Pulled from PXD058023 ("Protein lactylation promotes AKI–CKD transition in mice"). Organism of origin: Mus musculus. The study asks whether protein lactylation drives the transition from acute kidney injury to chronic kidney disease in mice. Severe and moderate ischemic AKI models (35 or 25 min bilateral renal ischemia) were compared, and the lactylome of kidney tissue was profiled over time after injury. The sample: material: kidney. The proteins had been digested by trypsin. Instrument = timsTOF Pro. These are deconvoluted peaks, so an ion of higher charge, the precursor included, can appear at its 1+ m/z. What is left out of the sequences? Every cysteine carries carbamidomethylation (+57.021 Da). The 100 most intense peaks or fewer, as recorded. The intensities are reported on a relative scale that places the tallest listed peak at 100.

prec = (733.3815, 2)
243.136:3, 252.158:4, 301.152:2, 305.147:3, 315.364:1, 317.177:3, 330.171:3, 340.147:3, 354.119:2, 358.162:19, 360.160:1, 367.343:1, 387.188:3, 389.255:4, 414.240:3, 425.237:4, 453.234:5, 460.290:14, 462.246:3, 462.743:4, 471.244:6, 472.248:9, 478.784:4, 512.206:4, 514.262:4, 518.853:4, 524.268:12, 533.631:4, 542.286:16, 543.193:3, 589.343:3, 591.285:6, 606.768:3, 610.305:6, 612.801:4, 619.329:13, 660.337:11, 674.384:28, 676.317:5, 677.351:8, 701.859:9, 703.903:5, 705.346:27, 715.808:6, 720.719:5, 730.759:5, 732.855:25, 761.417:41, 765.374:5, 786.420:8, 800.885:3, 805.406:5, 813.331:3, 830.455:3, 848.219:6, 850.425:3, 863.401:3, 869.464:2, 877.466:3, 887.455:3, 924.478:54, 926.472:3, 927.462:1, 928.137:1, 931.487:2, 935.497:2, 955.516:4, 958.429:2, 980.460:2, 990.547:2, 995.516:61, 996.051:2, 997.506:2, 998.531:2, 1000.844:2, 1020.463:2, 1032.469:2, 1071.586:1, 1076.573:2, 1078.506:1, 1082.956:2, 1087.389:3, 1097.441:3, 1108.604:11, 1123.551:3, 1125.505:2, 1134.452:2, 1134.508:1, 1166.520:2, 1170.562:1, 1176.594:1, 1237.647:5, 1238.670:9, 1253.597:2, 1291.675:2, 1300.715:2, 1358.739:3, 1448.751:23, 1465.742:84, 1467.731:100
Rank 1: EVEIAYSDVAK(+86.04)R, 0.90
Modified residues: hydroxyisobutyrylation on K11
Elemental formula: C64H104N16O23
Theoretical neutral mass: 1464.7460 Da
Precursor error: +1.7 ppm
Matched intensity: 41%
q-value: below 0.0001
From protein: Chloride intracellular channel protein 4 (Clic4, Q9QYB1)
Taxon: Mus musculus
Neutral mass: 1464.748 Da
Fragment matches:
int(EI) 243.136
a3 330.171
b3-18 340.147
b3 358.162
y2 389.255
b4-18 453.234
y3 460.290
y7^2 462.743
b4 471.244
b5-18 524.268
b5 542.286
y10^2 619.329
y5 674.384
a6 677.351
b6 705.346
y6 761.417
y7 924.478
y8 995.516
y9 1108.604
y10 1237.647